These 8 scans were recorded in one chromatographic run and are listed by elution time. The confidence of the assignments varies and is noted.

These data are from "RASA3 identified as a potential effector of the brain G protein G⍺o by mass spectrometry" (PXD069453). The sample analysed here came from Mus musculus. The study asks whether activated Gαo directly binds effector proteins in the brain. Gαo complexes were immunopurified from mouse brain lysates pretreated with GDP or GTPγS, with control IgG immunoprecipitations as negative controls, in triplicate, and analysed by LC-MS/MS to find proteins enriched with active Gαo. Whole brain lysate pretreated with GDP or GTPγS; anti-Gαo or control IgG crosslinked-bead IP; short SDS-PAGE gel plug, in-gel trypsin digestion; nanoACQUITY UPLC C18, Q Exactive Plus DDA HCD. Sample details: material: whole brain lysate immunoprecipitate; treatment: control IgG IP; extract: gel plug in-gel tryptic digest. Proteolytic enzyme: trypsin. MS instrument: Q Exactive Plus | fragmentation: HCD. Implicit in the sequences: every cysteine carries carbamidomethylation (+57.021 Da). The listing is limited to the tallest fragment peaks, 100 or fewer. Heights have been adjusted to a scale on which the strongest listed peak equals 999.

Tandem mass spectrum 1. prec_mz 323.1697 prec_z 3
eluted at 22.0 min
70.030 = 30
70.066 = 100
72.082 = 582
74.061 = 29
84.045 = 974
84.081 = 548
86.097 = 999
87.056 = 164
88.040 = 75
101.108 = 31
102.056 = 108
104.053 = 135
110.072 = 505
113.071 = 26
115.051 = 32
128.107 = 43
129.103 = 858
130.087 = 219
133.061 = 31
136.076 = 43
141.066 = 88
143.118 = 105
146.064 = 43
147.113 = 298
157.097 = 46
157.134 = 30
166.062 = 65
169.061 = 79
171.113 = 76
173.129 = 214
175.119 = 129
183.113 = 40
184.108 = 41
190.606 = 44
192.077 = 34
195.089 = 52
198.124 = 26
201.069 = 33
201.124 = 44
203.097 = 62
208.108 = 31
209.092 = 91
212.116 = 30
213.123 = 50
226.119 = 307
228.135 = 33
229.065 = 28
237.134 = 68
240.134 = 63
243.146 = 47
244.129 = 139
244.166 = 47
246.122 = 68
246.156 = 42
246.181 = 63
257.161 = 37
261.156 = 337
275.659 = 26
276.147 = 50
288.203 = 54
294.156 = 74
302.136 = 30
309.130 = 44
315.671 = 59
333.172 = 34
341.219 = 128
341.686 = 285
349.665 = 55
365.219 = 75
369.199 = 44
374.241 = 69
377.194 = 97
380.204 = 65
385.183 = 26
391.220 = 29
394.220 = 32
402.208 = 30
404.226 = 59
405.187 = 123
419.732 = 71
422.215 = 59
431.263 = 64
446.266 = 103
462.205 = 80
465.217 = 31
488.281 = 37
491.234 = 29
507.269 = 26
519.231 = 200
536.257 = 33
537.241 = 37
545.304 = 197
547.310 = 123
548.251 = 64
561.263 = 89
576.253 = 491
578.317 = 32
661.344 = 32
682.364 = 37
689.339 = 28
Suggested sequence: EGVHGGGLNK - 99%
Source protein: Profilin-2 (Pfn2, Q9JJV2); Position in protein: 117-126; Taxon: Mus musculus
Fragment ions:
72.08 → Imm-V
74.06 → y1++
84.05 → Imm-E-H2O
84.08 → Imm-K-NH3
86.10 → Imm-L/I
87.06 → Imm-N
101.11 → Imm-K
102.06 → a1+
110.07 → Imm-H
115.05 → int GG
129.10 → y1-H2O+
130.09 → y1-NH3+
143.12 → int GL-CO
147.11 → y1+
157.10 → int GV
169.06 → b2-H2O+
171.11 → int GL
195.09 → int HG
203.10 → b4-H2O++
228.14 → int LN
237.13 → int VH
243.15 → y2-H2O+
244.13 → y2-NH3+
261.16 → y2+
294.16 → int GVH
309.13 → int HGGG
333.17 → y7-NH3++
341.69 → y7++
374.24 → y3+
391.22 → y8++
405.19 → b4-H2O+
419.73 → y9++
431.26 → y4+
462.21 → b5-H2O+
488.28 → y5+
519.23 → b6-H2O+
537.24 → b6+
545.30 → y6+
576.25 → b7-H2O+
682.36 → y7+
689.34 → b8-H2O+

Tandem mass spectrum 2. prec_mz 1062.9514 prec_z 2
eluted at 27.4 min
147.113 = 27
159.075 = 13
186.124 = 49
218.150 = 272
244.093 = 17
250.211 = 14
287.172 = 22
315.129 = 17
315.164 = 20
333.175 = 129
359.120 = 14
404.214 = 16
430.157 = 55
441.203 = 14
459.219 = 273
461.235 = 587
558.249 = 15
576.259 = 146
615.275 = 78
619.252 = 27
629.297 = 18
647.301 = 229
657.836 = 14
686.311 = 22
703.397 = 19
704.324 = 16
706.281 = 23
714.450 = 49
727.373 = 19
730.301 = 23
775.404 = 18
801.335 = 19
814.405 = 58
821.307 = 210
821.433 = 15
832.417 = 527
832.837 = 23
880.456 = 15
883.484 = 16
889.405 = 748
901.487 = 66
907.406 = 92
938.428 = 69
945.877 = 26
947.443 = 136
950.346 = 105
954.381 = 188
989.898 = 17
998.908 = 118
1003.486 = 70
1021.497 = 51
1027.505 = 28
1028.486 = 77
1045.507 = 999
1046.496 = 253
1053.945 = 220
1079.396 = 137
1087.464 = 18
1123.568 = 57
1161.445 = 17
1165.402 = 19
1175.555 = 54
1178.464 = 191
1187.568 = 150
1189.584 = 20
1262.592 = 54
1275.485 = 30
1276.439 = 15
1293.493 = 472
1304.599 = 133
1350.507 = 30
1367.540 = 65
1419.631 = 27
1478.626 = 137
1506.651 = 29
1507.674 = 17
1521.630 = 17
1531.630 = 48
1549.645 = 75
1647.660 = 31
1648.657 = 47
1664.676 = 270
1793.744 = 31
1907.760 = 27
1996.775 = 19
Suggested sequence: KGTGDCSDEEVDGKADGADAK - 99%
Source protein: Myosin-9 (Myh9, Q8VDD5); Position in protein: 1937-1957; Taxon: Mus musculus
Fragment ions:
147.11 → y1+
159.08 → int GT
186.12 → b2+
218.15 → y2+
244.09 → int ADG
287.17 → b3+
315.13 → int ADGA
315.16 → y3-H2O+
333.18 → y3+
359.12 → int DGAD
404.21 → y4+
441.20 → b5-H2O+
459.22 → b5+
461.24 → y5+
558.25 → y6-H2O+
576.26 → y6+
619.25 → b6+
629.30 → y7-H2O+
647.30 → y7+
706.28 → b7+
775.40 → y8+
814.41 → y9-H2O+
821.31 → b8+
832.42 → y9+
832.84 → b16++
945.88 → b19-NH3++
947.44 → y10+
950.35 → b9+
954.38 → b19++
989.90 → b20++
998.91 → y20++
1028.49 → y11-H2O+
1046.50 → y11+
1053.95 → parent-H2O++
1079.40 → b10+
1161.45 → b11-NH3+
1175.56 → y12+
1178.46 → b11+
1275.49 → b12-H2O+
1293.49 → b12+
1304.60 → y13+
1350.51 → b13+
1419.63 → y14+
1478.63 → b14+
1506.65 → y15+
1531.63 → b15-H2O+
1549.65 → b15+
1647.66 → b16-NH3+
1648.66 → y16-H2O+
1664.68 → b16+
1907.76 → b19+
1996.78 → y20+

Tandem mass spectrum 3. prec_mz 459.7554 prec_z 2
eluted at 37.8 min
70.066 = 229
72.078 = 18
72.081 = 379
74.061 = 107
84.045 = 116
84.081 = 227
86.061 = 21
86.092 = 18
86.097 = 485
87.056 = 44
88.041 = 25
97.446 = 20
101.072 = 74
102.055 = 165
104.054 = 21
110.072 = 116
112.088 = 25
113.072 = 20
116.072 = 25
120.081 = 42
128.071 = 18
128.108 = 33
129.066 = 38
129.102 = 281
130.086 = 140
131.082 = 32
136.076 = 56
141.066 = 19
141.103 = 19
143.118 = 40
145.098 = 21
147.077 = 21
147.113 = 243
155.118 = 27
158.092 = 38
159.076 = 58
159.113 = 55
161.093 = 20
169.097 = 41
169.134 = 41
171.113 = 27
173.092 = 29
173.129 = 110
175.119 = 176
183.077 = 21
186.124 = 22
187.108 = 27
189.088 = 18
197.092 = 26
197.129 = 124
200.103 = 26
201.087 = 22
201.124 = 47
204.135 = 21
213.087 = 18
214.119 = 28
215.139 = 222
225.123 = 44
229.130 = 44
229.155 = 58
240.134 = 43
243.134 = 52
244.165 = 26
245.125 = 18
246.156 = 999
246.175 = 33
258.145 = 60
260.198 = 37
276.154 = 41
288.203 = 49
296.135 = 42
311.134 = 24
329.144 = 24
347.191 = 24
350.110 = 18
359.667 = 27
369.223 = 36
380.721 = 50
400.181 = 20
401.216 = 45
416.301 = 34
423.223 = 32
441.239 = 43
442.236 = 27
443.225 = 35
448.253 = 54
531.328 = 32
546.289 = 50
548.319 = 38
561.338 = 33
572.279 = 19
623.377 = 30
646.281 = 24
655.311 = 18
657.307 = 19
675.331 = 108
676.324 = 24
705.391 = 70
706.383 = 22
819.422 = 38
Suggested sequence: TGHYLTVK - 30%
Fragment ions:
72.08 → Imm-V
74.06 → a1+
84.08 → Imm-K-NH3
86.10 → Imm-L/I
110.07 → Imm-H
129.10 → y1-H2O+
130.09 → y1-NH3+
131.08 → a2+
136.08 → Imm-Y
141.07 → b2-H2O+
147.11 → y1+
159.08 → b2+
229.16 → y2-NH3+
296.14 → b3+
380.72 → y6++
572.28 → b5+
623.38 → y5+

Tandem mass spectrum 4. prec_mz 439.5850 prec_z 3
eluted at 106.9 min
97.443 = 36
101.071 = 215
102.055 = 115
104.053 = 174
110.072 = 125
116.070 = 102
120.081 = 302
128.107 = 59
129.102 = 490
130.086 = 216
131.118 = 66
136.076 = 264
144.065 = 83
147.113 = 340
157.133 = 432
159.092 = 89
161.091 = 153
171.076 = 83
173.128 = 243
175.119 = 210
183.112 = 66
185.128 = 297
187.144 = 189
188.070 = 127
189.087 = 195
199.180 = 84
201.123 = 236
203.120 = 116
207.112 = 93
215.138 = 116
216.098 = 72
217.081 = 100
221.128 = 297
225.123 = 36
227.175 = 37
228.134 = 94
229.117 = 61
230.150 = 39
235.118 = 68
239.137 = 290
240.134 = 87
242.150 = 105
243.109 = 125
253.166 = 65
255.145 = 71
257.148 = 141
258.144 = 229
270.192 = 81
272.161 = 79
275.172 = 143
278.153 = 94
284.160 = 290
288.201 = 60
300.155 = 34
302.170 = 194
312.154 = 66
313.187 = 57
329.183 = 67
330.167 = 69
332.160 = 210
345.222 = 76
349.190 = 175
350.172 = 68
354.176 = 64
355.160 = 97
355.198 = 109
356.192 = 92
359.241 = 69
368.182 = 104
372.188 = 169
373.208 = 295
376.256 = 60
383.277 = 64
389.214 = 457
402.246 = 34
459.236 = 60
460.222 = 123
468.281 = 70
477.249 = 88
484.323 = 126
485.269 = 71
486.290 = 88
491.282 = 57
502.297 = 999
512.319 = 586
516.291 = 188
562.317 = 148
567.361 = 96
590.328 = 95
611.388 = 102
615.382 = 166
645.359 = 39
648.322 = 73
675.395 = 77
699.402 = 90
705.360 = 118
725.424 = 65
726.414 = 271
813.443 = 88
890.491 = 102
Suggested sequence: TSIAIDTIINQK - 99%
Source protein: ATP synthase F(1) complex subunit alpha, mitochondrial (Atp5f1a, Q03265); Position in protein: 219-230; Taxon: Mus musculus
Fragment ions:
101.07 → Imm-Q
129.10 → y1-H2O+
130.09 → y1-NH3+
147.11 → y1+
161.09 → a2+
171.08 → b2-H2O+
189.09 → b2+
258.14 → y2-NH3+
272.16 → int SIA
275.17 → y2+
284.16 → b3-H2O+
300.16 → int AID
302.17 → b3+
312.15 → int IDT-H2O
330.17 → int IDT
355.20 → b4-H2O+
356.19 → int INQ
372.19 → y3-NH3+
373.21 → b4+
389.21 → y3+
468.28 → b5-H2O+
485.27 → y4-NH3+
486.29 → b5+
502.30 → y4+
615.38 → y5+
699.40 → y6-NH3+
813.44 → y7-H2O+

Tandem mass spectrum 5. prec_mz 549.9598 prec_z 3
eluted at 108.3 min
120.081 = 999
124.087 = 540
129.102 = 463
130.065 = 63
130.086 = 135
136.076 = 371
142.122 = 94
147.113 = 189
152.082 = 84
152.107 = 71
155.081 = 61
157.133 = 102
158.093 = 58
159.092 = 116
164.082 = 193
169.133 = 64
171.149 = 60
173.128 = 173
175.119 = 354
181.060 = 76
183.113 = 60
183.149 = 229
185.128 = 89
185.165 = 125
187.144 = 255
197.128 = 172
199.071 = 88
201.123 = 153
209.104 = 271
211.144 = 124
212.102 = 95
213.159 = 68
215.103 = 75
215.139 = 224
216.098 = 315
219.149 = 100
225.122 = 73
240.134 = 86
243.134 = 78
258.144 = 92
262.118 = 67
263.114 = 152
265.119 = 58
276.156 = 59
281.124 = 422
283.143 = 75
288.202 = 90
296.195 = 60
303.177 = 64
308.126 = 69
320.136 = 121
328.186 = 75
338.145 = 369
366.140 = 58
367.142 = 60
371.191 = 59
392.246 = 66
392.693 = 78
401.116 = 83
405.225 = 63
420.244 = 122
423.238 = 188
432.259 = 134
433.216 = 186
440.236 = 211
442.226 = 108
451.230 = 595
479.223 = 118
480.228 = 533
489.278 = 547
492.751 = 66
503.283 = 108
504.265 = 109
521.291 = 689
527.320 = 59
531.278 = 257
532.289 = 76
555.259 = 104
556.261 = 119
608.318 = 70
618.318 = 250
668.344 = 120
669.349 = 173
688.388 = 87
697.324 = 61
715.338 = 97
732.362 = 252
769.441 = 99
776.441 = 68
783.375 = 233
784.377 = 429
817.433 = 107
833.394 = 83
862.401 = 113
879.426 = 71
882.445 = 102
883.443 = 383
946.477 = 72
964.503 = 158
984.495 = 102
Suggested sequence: IKDVLAEFNEGGSLR - 99%
Source protein: Diacylglycerol kinase gamma (Dgkg, Q91WG7); Position in protein: 28-42; Taxon: Mus musculus
Fragment ions:
120.08 → Imm-F
158.09 → y1-NH3+
175.12 → y1+
288.20 → y2+
432.26 → y4+
489.28 → y5+
618.32 → y6+
715.34 → y7-NH3+
732.36 → y7+
769.44 → b7+
862.40 → y8-NH3+
879.43 → y8+

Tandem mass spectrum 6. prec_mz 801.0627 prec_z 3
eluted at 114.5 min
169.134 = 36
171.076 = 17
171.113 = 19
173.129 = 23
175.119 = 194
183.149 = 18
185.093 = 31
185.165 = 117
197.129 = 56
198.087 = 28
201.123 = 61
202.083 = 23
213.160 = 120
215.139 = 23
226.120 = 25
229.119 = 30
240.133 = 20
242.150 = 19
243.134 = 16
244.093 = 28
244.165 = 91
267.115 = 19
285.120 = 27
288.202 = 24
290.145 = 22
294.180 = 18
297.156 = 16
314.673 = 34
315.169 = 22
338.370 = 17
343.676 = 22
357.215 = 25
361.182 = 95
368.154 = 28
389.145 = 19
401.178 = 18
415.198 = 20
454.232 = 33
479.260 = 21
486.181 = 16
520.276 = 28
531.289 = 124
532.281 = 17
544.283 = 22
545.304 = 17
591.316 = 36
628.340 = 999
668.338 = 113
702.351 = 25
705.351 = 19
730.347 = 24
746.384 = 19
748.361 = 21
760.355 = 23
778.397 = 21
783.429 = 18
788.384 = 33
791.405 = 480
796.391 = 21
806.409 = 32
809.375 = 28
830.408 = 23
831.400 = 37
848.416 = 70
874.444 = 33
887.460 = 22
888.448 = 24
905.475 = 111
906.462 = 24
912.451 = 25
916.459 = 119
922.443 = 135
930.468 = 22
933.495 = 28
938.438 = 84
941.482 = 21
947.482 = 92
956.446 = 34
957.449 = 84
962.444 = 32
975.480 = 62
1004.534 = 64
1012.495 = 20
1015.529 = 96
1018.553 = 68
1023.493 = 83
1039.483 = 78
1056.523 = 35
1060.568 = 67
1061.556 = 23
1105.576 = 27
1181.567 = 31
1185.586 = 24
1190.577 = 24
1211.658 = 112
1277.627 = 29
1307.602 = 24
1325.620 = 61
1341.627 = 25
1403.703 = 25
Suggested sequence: KDLYANTVLSGGTTMYPDIADR - 99%
Source protein: Cytoskeletal beta-actin (Actb, O89054); Position in protein: 100-121; Taxon: Mus musculus
Fragment ions:
175.12 → y1+
226.12 → b2-H2O+
290.15 → y2+
343.68 → y6++
357.22 → b3+
361.18 → y3+
520.28 → b4+
544.28 → b10-H2O++
591.32 → b5+
668.34 → y6-H2O+
702.35 → b14-H2O++
705.35 → b6+
788.38 → b7-H2O+
806.41 → b7+
831.40 → y7-H2O+
887.46 → b8-H2O+
888.45 → b8-NH3+
905.48 → b8+
962.44 → y8-H2O+
1012.50 → b19-NH3++
1018.55 → b9+
1056.52 → b20++
1105.58 → b10+
1403.70 → b14-H2O+

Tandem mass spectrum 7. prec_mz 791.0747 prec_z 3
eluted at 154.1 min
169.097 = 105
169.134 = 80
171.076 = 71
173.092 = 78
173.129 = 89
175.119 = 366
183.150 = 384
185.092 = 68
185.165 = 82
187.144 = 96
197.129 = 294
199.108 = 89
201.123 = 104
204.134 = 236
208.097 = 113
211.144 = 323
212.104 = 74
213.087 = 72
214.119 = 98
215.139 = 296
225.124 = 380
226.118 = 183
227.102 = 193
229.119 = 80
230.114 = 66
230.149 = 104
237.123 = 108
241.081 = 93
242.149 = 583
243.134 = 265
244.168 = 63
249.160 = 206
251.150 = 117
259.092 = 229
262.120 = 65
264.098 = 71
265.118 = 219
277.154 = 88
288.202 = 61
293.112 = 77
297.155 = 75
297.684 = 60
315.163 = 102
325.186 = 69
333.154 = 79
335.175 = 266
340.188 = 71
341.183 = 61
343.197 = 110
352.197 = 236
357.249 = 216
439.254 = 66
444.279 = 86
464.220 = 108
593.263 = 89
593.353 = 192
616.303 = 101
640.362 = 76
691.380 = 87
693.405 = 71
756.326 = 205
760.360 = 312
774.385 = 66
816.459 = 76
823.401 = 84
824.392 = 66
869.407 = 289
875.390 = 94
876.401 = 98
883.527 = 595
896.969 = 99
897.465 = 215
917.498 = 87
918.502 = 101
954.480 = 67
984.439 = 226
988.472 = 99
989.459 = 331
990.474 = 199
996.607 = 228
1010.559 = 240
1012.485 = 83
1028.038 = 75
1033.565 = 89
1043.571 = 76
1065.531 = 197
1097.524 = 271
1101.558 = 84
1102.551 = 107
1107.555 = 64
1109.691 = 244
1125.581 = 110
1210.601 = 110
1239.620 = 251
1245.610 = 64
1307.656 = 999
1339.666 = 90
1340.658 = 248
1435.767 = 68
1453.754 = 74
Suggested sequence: IQTYLESTKPIIDLYEEMGK - 99%
Source protein: UMP-CMP kinase (Cmpk1, Q9DBP5); Position in protein: 152-171; Taxon: Mus musculus
Fragment ions:
204.13 → y2+
225.12 → b2-NH3+
242.15 → b2+
325.19 → b3-H2O+
335.18 → y3+
343.20 → b3+
439.25 → int PIID
464.22 → y4+
593.26 → y5+
756.33 → y6+
869.41 → y7+
984.44 → y8+
1065.53 → y18++
1097.52 → y9+
1210.60 → y10+
1307.66 → y11+
1435.77 → y12+

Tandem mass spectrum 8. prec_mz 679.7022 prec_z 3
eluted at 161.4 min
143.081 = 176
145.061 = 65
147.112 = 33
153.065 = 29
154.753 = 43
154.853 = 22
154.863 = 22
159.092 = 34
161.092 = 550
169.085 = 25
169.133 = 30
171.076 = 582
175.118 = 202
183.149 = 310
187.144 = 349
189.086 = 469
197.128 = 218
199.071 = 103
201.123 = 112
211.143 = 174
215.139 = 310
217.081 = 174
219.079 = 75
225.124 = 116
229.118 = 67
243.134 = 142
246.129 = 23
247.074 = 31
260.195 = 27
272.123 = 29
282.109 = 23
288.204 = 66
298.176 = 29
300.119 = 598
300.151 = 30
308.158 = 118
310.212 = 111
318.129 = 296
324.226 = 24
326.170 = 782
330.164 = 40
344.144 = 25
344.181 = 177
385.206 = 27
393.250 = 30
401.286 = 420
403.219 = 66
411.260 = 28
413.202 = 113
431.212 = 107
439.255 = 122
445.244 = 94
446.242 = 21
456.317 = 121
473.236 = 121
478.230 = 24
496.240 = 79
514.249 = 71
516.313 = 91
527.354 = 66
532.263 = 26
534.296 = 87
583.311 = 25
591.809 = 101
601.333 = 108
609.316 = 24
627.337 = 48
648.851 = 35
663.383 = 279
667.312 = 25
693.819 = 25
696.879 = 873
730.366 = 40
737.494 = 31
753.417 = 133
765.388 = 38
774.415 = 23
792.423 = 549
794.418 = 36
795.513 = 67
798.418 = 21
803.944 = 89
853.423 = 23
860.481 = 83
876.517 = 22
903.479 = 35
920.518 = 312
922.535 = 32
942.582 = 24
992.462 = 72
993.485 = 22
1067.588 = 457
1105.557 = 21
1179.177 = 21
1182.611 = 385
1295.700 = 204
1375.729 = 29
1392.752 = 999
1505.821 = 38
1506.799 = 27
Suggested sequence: TSELTLPLDFKEFDLLR - 99%
Source protein: BTB/POZ domain-containing protein KCTD6 (Kctd6, Q8BNL5); Position in protein: 74-90; Taxon: Mus musculus
Fragment ions:
161.09 → a2+
171.08 → b2-H2O+
175.12 → y1+
183.15 → int LP-CO
187.14 → int LT-CO
189.09 → b2+
197.13 → int LT-H2O
199.07 → int SE-H2O
201.12 → int LD-CO
211.14 → int LP
215.14 → int LT
217.08 → int SE
225.12 → int EL-H2O
229.12 → int LD
243.13 → int EL
288.20 → y2+
300.12 → b3-H2O+
318.13 → b3+
324.23 → int LPL
326.17 → int PLD
330.16 → int SEL
344.18 → int ELT
401.29 → y3+
403.22 → a4+
413.20 → b4-H2O+
431.21 → b4+
439.26 → int LPLD
473.24 → int PLDF
514.25 → b5-H2O+
516.31 → y4+
532.26 → b5+
534.30 → y8++
591.81 → y9++
601.33 → int PLDFK
627.34 → b6-H2O+
663.38 → y5+
696.88 → y11++
753.42 → y12++
774.42 → y6-H2O+
792.42 → y6+
803.94 → y13++
860.48 → y14++
920.52 → y7+
1067.59 → y8+
1182.61 → y9+
1295.70 → y10+
1375.73 → y11-NH3+
1392.75 → y11+
1505.82 → y12+